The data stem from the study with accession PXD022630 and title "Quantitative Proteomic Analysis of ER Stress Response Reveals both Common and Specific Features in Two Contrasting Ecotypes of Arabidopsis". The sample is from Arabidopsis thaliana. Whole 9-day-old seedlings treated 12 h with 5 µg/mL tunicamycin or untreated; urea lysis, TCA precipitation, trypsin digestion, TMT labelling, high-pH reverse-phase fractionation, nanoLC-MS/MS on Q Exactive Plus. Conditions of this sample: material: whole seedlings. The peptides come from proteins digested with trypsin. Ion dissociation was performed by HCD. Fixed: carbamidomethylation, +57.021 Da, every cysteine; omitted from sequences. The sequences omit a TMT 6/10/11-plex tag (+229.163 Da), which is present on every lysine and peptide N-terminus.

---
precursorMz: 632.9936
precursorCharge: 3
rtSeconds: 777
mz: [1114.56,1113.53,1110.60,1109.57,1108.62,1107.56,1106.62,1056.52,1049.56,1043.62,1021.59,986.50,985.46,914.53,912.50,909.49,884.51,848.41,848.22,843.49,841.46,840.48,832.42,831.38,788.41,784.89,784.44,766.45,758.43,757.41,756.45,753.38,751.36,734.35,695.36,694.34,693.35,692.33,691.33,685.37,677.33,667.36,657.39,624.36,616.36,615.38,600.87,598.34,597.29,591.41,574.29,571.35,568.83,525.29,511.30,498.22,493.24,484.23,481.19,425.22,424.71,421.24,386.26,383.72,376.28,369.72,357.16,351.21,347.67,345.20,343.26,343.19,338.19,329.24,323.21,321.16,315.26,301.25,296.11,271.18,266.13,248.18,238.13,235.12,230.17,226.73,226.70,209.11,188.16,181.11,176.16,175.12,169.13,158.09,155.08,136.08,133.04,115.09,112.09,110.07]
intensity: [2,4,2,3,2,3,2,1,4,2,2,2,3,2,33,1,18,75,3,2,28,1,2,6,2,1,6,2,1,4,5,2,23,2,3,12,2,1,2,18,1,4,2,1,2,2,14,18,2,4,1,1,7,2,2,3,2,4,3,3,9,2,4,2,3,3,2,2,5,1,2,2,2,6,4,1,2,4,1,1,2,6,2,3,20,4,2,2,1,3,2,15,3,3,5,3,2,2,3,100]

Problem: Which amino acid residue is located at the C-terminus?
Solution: R (arginine).

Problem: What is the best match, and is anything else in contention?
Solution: {"VGPDSVGAHPGPVCYR": "fairly confident, 90%"}

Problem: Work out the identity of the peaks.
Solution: [(175.12, "y1 +R"), (498.22, "y3 +CY"), (694.34, "y5 +PV"), (347.67, "y5(2+)"), (751.36, "y6 +G"), (848.41, "y7 +P"), (424.71, "y7(2+)"), (493.24, "y8(2+) +H"), (1056.52, "y9 +A"), (1113.53, "y10 +G"), (329.24, "b1 +V"), (386.26, "b2 +G"), (598.34, "b4 +PD"), (685.37, "b5 +S"), (784.44, "b6 +V"), (841.46, "b7 +G"), (912.50, "b8 +A"), (1049.56, "b9 +H"), (158.09, "y1-NH3"), (321.16, "y2-NH3"), (831.38, "y7-NH3"), (667.36, "b5-H2O"), (301.25, "a1"), (756.45, "a6"), (884.51, "a8"), (155.08, "internal GP"), (181.11, "internal AH-CO"), (209.11, "internal AH"), (235.12, "internal HP"), (266.13, "internal GAH"), (351.21, "internal PGPV"), (357.16, "internal PVC"), (110.07, "immonium H"), (112.09, "immonium R-NH3"), (133.04, "immonium C(cam)"), (136.08, "immonium Y"), (230.17, "cleaved tag"), (425.22, "y7(2+) isotope")]

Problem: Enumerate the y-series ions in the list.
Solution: y1, y3, y5, y6, y7, y8, y9 and y10.

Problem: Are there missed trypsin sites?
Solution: No site was missed.